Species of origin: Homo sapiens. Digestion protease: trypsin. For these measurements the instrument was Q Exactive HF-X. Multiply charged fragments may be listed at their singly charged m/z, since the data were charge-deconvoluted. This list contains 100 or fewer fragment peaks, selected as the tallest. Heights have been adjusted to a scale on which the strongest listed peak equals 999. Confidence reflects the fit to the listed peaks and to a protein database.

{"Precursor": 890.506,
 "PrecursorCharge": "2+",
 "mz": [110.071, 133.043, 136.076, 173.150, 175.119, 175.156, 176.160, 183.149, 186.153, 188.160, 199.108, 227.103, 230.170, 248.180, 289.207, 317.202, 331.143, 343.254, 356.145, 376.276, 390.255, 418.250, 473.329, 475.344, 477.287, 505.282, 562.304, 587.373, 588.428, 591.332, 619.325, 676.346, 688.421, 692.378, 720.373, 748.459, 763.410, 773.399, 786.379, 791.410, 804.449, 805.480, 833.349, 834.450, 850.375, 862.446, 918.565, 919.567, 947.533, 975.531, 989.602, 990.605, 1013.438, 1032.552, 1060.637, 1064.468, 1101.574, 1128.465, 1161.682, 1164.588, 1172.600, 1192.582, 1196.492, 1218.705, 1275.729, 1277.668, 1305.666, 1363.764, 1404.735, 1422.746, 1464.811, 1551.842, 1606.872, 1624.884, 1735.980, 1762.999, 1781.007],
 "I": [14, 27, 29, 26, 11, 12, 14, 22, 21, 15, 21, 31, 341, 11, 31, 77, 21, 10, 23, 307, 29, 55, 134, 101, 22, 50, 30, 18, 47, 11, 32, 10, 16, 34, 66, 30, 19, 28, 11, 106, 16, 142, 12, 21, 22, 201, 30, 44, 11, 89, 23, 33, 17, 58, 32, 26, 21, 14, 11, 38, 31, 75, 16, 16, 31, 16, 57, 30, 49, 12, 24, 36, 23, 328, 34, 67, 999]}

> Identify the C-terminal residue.
The residue is lysine (K).

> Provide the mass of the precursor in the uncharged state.
First m/z − 1.00728, then × 2: 1778.997 Da.

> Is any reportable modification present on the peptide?
Yes, list a TMT 6/10/11-plex tag on the N-terminus, carbamidomethylation on C11 and a TMT 6/10/11-plex tag on K14.

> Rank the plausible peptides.
(tmt)-STSGGTAALGC(cam)LVK(tmt) (prob. 99%)

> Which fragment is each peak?
* 133.043 = immonium C(cam)
* 230.170 = tag ion
* 289.207 = a1
* 317.202 = b1
* 331.143 = internal LGC(cam)
* 376.276 = y1
* 390.255 = a2
* 418.250 = b2
* 475.344 = y2
* 477.287 = a3
* 505.282 = b3
* 562.304 = b4
* 588.428 = y3
* 591.332 = a5
* 619.325 = b5
* 692.378 = a6
* 720.373 = b6
* 748.459 = y4
* 763.410 = a7
* 773.399 = b7-H2O
* 791.410 = b7
* 805.480 = y5
* 834.450 = a8
* 862.446 = b8
* 918.565 = y6
* 947.533 = a9
* 975.531 = b9
* 989.602 = y7
* 1032.552 = b10
* 1060.637 = y8
* 1161.682 = y9
* 1164.588 = a11
* 1192.582 = b11
* 1218.705 = y10
* 1275.729 = y11
* 1277.668 = a12
* 1305.666 = b12
* 1404.735 = b13

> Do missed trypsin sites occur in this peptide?
Missed cleavages: none.

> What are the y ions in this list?
y1, y2, y3, y4, y5, y6, y7, y8, y9, y10 and y11.